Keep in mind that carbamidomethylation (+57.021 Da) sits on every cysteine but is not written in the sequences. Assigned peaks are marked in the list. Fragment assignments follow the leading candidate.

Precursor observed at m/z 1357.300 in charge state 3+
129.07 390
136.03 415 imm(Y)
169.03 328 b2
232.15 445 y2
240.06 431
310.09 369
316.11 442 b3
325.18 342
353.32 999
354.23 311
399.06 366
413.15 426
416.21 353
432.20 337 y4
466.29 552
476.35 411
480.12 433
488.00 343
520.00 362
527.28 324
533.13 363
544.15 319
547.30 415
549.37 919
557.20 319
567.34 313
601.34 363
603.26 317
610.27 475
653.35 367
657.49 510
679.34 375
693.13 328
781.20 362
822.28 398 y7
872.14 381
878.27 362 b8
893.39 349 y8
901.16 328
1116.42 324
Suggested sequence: APM(ox)M(ox)QTADGQIEESYSISAGLDFPSVGPQHAYLNSIGR (prob. 60%); another sequence or form (prob. 40%)

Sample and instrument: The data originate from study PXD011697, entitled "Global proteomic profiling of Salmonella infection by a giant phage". Source organism: Salmonella phage SPN3US. Sample details: material: cells; medium: M9CA medium with glucose. Digestion enzyme: trypsin. What were the spectra measured on? Orbitrap Fusion Lumos. Fragment tolerance: 0.5 m/z.